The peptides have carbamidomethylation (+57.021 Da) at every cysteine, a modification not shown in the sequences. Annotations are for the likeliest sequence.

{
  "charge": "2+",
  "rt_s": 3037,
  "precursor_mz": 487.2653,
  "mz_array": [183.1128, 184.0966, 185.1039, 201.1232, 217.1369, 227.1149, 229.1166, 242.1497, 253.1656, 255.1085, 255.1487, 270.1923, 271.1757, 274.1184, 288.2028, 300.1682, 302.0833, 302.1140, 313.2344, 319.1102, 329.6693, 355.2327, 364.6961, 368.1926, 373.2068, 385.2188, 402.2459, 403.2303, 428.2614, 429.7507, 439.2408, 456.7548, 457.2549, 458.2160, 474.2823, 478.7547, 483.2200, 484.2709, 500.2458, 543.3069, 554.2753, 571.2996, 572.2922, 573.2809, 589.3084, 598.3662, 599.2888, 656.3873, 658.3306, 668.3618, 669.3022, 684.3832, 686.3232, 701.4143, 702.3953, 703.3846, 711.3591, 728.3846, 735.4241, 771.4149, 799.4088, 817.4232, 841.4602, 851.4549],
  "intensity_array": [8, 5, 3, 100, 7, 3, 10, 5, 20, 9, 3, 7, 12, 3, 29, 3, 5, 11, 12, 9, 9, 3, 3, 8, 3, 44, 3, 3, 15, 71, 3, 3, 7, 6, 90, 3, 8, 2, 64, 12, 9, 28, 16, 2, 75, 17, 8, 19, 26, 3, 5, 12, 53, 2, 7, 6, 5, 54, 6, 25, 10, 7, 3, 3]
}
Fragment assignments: y2 +IR = 288.20, y3 +W = 474.28, y4 +D = 589.31, y5++ +R = 373.21, y6++ +L = 429.75, b2 +DL = 229.12, b3 +R = 385.22, b4 +D = 500.25, b5 +W = 686.32, b6 +I = 799.41, y2-H2O = 270.19, y2-NH3 = 271.18, y3-NH3 = 457.25, y4-H2O = 571.30, y5-NH3 = 728.38, y5-NH3++ = 364.70, y6-NH3 = 841.46, b3-NH3 = 368.19, b4-NH3 = 483.22, b5-NH3 = 669.30, a2 = 201.12, a5 = 658.33, a6 = 771.41, precursor-NH3++ = 478.75, internal DW-CO = 274.12, internal WI = 300.17, internal DW = 302.11, internal RDW = 458.22
Proposed sequence: DLRDWIR
Certainty: high
PTMs: none
Precursor error: +2.0 ppm
Backbone bonds with an ion: 6 of 6
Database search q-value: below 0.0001
Taxon: Leishmania mexicana
Observed mass: 972.516 Da
Order not shown by the fragments: none

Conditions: The biological source of the sample is Leishmania mexicana MHOM/GT/2001/U1103. Recorded for this sample: strain: MHOM/GT/2001/U1103 Cas9 T7; material: flagellar skeletons (axonemes) of promastigotes; genotype: parental (Cas9 T7); extract: detergent- and salt-insoluble flagellar skeleton fraction. Protease used: trypsin. Instrument: Q Exactive (fragmentation by HCD).